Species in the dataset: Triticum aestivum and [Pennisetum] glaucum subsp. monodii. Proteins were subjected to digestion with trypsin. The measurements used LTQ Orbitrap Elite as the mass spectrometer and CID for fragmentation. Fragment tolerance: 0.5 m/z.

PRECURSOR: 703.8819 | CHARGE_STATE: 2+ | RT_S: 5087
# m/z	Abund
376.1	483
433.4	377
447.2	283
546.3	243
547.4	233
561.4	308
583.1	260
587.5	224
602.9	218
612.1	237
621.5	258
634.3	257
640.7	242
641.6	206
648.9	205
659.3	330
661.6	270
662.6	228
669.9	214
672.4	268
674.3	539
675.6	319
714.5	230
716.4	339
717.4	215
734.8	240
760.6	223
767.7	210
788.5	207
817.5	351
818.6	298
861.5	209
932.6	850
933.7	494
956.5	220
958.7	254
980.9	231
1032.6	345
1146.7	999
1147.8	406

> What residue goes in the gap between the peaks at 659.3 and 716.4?
Difference 57.1, in line with glycine (G) (residue mass 57.0).

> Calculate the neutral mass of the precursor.
Multiplying (m/z − 1.00728) by 2 gives a neutral mass of 1405.749 Da.

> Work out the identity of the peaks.
y4: 433.4
y5: 546.3
y6: 659.3
y7: 716.4
y8: 817.5
y9: 932.6
y11: 1146.7
b3: 376.1
b8: 861.5
b9-H2O: 956.5
a4: 447.2
y9 iso1: 933.7
y11 iso1: 1147.8

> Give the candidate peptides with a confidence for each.
FLDVDTGIIATNK
Match confidence: 0.99

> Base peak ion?
Peak at m/z 1146.7, assigned y11: the last 11 residues (DVDTGIIATNK), charge 1+.